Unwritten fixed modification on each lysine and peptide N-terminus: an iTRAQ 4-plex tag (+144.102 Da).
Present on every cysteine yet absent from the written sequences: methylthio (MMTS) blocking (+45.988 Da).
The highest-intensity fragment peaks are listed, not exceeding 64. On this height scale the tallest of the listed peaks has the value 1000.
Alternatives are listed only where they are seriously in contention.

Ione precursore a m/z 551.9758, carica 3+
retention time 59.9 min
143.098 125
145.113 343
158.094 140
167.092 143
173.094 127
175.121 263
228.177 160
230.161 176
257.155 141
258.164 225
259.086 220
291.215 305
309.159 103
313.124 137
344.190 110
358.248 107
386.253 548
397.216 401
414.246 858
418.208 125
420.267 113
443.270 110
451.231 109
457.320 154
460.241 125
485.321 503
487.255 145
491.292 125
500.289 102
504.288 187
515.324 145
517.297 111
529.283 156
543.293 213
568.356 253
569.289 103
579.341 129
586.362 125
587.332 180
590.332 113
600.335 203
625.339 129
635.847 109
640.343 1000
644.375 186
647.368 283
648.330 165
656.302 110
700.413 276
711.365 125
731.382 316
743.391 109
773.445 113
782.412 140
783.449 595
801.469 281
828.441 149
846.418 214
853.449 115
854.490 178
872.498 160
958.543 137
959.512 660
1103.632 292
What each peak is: 158.094 -> y1-NH3, 173.094 -> int TA, 175.121 -> y1, 386.253 -> b2, 397.216 -> y4-NH3, 414.246 -> y4, 457.320 -> a3, 485.321 -> b3, 543.293 -> y5, 568.356 -> b4-H2O, 586.362 -> b4, 640.343 -> y6, 700.413 -> b6, 711.365 -> y7, 782.412 -> y8, 783.449 -> b7-H2O, 801.469 -> b7, 853.449 -> y9, 854.490 -> b8-H2O, 872.498 -> b8
Putative IDs:
  LQVTGGTAAAPEPAAR (prob. 0.99)
Calculated mass: 1652.8968 Da
Intensity explained: 46%
Bond coverage: 11 of 15
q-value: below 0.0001
Source protein: DNA mismatch repair protein MutL (mutL, B7JC24)
Residues: 129-144
Taxon: Acidithiobacillus ferrooxidans

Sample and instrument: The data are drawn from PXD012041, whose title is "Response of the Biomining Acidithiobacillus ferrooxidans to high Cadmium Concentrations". Species of origin: Acidithiobacillus ferrooxidans ATCC 53993. The study asks how the biomining acidophile Acidithiobacillus ferrooxidans ATCC 53993 copes with high cadmium concentrations. Cells grown without cadmium, cells adapted to 100 mM CdSO4 and cells given a 60 min shock in 75 mM CdSO4 were compared by iTRAQ 4-plex quantitative proteomics. The three labelled samples were pooled into one mix, which was injected three times as technical replicates. Experimental condition: strain: ATCC 53993; material: cells; itraq mix: control (114), adapted to 100 mM CdSO4 (115), 60 min shock in 75 mM CdSO4 (116). Peptides were produced with trypsin as the protease. Instrument of acquisition: TripleTOF 5600.